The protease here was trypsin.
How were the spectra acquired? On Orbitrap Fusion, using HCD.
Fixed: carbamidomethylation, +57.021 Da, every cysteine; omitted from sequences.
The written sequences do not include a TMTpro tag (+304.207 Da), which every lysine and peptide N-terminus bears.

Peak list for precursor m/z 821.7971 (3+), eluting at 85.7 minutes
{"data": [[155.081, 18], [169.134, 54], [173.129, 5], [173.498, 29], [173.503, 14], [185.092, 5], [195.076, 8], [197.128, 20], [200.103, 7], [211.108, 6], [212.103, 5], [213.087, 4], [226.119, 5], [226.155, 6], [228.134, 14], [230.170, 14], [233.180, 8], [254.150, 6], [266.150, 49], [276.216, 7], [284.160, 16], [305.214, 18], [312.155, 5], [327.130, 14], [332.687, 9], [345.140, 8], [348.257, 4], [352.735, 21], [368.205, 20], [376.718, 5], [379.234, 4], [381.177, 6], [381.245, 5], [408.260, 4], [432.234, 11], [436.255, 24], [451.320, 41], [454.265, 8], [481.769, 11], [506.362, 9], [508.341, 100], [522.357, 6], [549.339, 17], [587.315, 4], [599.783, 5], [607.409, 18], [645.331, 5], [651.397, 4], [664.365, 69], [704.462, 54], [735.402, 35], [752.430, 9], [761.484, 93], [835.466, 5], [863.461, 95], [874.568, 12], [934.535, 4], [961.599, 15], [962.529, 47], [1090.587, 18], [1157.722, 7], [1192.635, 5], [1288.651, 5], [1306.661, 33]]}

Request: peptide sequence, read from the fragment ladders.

Precursor (3+) at m/z 821.7971: neutral mass 2462.369 Da.

With water plus a proton (19.018) as the starting point, the y ladder from the C-terminus reads:
y1 451.320: +432.302 = K(+304.21)
y2 508.341: +57.021 = G
y3 607.409: +99.068 = V
y4 704.462: +97.053 = P
y5 761.484: +57.022 = G
y6 874.568: +113.084 = L/I
y7 961.599: +87.031 = S
y9 1157.722: +196.123 = a gap that could be P + V
Difference between MH+ and the last y ion: 1305.65 = a gap of unknown composition

b series, read from the N-terminus, beginning at a proton (1.007):
b1 436.255: +435.248 = M with the terminal +304.21
b2 549.339: +113.084 = L/I
b3 664.365: +115.026 = D
b4 735.402: +71.037 = A
b5 863.461: +128.059 = Q
b6 962.529: +99.068 = V
b7 1090.587: +128.058 = Q
b9 1306.661: +216.074 = a gap that could be D + T, or E + S

Result: MLDAQVQ[216.074 Da][196.123 Da]SLGPVGK, incomplete where a mass is shown. L stands for leucine or isoleucine, which have the same mass.

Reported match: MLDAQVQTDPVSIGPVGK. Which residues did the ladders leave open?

Gap 216.074 -> TD (216.075)
Gap 196.123 -> PV (196.121)
Total: 2462.370 Da calculated, 2462.369 Da from the precursor.

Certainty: 99%
Fragment ions: 451.320 (y1) | 508.341 (y2) | 607.409 (y3) | 704.462 (y4) | 352.735 (y4²⁺) | 761.484 (y5) | 381.245 (y5²⁺) | 874.568 (y6) | 961.599 (y7) | 1157.722 (y9) | 436.255 (b1) | 549.339 (b2) | 664.365 (b3) | 735.402 (b4) | 863.461 (b5) | 962.529 (b6) | 1090.587 (b7) | 1306.661 (b9) | 1288.651 (b9-H2O) | 408.260 (a1) | 835.466 (a5) | 934.535 (a6) | 155.081 (int GP) | 169.134 (int PV-CO) | 185.092 (int DP-CO) | 197.128 (int PV) | 200.103 (int AQ) | 213.087 (int DP) | 228.134 (int QV) | 254.150 (int GPV) | 266.150 (int PVS-H2O) | 284.160 (int PVS) | 312.155 (int DPV) | 327.130 (int QTD-H2O) | 345.140 (int QTD) | 454.265 (int PVSIG) | 305.214 (intact tag)